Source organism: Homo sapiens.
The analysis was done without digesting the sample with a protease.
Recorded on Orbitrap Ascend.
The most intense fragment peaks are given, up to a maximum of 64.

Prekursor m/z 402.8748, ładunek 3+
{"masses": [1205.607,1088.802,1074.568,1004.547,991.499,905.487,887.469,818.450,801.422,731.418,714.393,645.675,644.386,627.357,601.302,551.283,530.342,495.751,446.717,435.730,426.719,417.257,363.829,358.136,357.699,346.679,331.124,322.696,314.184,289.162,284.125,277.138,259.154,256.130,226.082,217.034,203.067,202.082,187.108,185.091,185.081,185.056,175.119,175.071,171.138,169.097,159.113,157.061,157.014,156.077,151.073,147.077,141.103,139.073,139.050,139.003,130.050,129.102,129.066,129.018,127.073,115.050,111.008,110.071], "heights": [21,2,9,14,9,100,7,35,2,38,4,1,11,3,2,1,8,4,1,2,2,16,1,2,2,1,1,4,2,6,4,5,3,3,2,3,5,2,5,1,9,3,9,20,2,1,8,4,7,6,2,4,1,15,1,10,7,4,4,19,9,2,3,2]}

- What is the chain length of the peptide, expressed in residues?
  11 residues long.

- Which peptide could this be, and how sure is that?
  1) DSVSSSNIKNR (99%)

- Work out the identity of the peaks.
  159.113 → SV-CO internal
169.097 → SV-H2O internal
175.071 → a2
175.119 → y1
185.056 → b2-H2O
187.108 → SV internal
202.082 → SN internal
203.067 → b2
284.125 → b3-H2O
289.162 → y2
314.184 → y5-NH3 2+
322.696 → y5 2+
357.699 → y6-NH3 2+
417.257 → y3
530.342 → y4
627.357 → y5-NH3
644.386 → y5
714.393 → y6-NH3
731.418 → y6
801.422 → y7-NH3
818.450 → y7
887.469 → y8-H2O
905.487 → y8
1004.547 → y9

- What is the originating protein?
  Nuclear cap-binding protein subunit 3 (NCBP3, Q53F19), residues 443 to 453.

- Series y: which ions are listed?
  y1, y2, y3, y4, y5, y6, y7, y8 and y9.